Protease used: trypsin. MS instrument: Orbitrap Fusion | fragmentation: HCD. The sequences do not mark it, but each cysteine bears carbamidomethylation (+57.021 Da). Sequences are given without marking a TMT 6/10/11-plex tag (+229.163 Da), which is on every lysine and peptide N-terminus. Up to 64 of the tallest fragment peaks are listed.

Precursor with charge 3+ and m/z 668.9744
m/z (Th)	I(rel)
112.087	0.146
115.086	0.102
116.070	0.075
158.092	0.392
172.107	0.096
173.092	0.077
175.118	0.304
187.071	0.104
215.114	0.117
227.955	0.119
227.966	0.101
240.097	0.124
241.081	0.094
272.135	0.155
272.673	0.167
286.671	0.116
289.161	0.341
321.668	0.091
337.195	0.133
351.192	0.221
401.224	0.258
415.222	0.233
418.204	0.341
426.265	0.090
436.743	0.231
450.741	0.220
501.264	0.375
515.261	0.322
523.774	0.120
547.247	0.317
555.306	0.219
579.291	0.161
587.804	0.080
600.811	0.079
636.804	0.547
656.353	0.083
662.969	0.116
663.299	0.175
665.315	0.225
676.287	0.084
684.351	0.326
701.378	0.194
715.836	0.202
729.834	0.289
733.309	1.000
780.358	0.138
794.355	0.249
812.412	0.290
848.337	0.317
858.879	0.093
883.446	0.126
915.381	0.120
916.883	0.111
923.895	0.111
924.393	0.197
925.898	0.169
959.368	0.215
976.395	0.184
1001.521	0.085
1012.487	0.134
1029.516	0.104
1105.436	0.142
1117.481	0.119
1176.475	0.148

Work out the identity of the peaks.
175.12 [y1], 289.16 [y3], 418.20 [y4], 547.25 [y5], 676.29 [y6], 733.31 [y7], 848.34 [y8], 976.40 [y9], 1105.44 [y10], 1176.48 [y11], 286.67 [b3^2], 701.38 [b4], 351.19 [b4^2], 415.22 [b5^2], 450.74 [b6^2], 1029.52 [b7], 515.26 [b7^2], 579.29 [b8^2], 636.80 [b9^2], 665.32 [b10^2], 729.83 [b11^2], 794.36 [b12^2], 858.88 [b13^2], 158.09 [y1-17], 215.11 [y2-17], 272.14 [y3-17], 959.37 [y9-17], 426.27 [b2-17], 555.31 [b3-17], 684.35 [b4-17], 812.41 [b5-17], 883.45 [b6-17], 1012.49 [b7-17], 1001.52 [a7], 662.97 [p-18^3], 663.30 [p-17^3], 187.07 [internal GE], 112.09 [imm(R-17)]

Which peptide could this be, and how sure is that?
GREEQAEQDGEEEGGR
Est. probability: 99%
Other candidates: none close

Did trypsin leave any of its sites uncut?
The peptide has 1, after R2.

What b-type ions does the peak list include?
b3, b4, b5, b6, b7, b8, b9, b10, b11, b12 and b13.